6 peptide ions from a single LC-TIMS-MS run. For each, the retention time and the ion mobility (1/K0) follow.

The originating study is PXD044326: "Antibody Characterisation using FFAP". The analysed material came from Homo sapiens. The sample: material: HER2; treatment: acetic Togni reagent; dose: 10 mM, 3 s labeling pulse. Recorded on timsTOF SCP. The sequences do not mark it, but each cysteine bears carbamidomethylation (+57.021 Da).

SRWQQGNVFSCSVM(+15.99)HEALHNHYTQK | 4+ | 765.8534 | 28.6 min | 0.955
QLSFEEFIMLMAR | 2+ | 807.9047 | 52.5 min | 1.055
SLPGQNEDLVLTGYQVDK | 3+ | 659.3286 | 35.2 min | 0.929
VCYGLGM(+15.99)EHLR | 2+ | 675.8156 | 25.2 min | 0.955
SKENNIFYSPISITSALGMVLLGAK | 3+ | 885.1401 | 52.8 min | 0.994
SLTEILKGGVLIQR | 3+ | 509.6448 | 37.3 min | 0.824